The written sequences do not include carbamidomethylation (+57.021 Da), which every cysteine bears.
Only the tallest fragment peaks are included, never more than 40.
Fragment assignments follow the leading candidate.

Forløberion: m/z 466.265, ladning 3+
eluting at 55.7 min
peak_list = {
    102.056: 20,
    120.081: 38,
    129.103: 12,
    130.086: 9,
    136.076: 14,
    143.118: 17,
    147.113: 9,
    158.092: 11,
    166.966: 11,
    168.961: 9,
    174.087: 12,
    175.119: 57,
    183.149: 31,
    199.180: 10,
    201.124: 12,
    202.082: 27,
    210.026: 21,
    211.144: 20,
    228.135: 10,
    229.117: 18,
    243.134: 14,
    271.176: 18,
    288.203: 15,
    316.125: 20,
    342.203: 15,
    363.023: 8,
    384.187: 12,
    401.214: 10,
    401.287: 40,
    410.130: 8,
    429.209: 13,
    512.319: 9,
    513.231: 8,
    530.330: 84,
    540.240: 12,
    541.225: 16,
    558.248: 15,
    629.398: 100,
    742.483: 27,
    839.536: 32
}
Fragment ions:
- 175.119: y1
- 288.203: y2
- 401.287: y3
- 530.330: y4
- 629.398: y5
- 742.483: y6
- 839.536: y7
- 202.082: b2
- 316.125: b4
- 429.209: b5
- 558.248: b6
- 158.092: y1-NH3
- 271.176: y2-NH3
- 512.319: y4-H2O
- 540.240: b6-H2O
- 541.225: b6-NH3
- 174.087: a2
- 401.214: a5
- 183.149: internal-PL-CO
- 201.124: internal-VE-CO
- 211.144: internal-PL
- 228.135: internal-GGL
- 229.117: internal-VE
- 243.134: internal-LE
- 342.203: internal-LVE
- 102.056: Imm-E
Proposed sequence: NSGGLEPLVELLR
Confidence in the match: 0.99
Also possible: none close
Modifications: none
Formula: C61H105N17O20
Intensity explained: 78%
Bonds covered: 10 of 12

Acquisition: Organism of origin: Homo sapiens. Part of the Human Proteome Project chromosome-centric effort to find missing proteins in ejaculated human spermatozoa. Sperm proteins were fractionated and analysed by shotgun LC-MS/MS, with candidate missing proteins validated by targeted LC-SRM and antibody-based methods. The enzyme used for digestion was trypsin. How were the ions fragmented? By HCD.